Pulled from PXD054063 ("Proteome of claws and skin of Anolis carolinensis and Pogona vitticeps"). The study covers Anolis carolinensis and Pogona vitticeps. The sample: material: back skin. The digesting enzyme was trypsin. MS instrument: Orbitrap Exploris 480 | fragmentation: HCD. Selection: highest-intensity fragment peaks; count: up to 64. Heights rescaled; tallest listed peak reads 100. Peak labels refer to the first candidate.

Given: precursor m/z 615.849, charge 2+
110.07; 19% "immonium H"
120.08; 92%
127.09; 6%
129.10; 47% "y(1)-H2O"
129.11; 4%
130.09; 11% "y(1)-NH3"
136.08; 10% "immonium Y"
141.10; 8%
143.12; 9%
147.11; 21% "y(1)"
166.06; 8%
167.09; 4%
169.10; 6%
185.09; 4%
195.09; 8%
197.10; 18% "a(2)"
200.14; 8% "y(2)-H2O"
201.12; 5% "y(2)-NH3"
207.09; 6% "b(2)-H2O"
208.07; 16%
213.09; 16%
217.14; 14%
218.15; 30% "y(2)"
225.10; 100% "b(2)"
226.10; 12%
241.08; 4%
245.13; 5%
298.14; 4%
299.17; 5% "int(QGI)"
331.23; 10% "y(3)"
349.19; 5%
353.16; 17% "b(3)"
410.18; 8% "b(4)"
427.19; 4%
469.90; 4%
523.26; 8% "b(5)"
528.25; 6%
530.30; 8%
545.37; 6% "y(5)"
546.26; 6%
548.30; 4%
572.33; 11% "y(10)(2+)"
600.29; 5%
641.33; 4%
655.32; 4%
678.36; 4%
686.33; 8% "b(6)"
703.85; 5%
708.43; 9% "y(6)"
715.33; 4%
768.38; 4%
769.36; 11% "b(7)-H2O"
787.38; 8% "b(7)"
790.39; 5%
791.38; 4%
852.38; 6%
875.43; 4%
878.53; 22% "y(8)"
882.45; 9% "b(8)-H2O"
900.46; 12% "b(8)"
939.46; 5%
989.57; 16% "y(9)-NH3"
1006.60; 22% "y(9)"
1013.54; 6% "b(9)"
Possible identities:
* SHQGIYTLLAK, 99%
Chemical formula: C56H91N15O16
Calculated monoisotopic mass: 1229.6768 Da
Share of listed intensity explained: 60%
Backbone bonds with an ion: 10 of 10
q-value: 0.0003
Observed mass: 1229.683 Da
Stretches of unproven order: none